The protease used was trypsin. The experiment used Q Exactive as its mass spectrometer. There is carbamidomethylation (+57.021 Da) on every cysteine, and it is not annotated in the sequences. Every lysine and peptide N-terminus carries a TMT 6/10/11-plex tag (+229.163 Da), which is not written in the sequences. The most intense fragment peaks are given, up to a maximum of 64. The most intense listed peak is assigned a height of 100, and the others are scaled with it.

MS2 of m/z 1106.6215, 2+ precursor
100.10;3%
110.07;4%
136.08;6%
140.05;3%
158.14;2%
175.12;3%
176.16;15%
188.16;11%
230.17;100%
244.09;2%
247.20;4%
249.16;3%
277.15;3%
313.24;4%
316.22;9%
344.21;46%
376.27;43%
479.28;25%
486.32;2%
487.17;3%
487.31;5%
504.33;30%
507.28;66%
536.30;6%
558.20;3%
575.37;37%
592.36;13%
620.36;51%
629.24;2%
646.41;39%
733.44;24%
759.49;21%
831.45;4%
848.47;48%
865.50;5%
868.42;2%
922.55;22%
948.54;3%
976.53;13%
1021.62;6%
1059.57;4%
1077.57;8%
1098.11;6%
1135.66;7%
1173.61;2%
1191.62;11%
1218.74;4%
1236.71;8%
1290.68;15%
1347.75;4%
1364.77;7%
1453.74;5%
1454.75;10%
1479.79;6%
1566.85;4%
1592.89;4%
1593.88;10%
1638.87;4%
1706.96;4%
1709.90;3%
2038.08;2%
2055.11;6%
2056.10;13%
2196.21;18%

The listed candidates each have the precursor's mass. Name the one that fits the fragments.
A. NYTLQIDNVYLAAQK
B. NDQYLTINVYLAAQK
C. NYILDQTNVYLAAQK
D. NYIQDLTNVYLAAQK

Choice C, NYILDQTNVYLAAQK. Matched b and y ion counts: 15 for A, 14 for B, 23 for C and 19 for D.

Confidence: 0.99
Ions assigned: 376.27 -> y1, 504.33 -> y2, 575.37 -> y3, 646.41 -> y4, 759.49 -> y5, 922.55 -> y6, 1021.62 -> y7, 1135.66 -> y8, 1236.71 -> y9, 1364.77 -> y10, 1479.79 -> y11, 1592.89 -> y12, 344.21 -> b1, 507.28 -> b2, 620.36 -> b3, 733.44 -> b4, 848.47 -> b5, 976.53 -> b6, 1077.57 -> b7, 1191.62 -> b8, 1290.68 -> b9, 1453.74 -> b10, 1566.85 -> b11, 486.32 -> y2-H2O, 487.31 -> y2-NH3, 1347.75 -> y10-NH3, 831.45 -> b5-NH3, 1059.57 -> b7-H2O, 1173.61 -> b8-H2O, 316.22 -> a1, 479.28 -> a2, 592.36 -> a3, 1098.11 -> p-NH3++, 244.09 -> DQ internal, 249.16 -> YI-CO internal, 277.15 -> YI internal, 136.08 -> imm(Y), 230.17 -> whole tag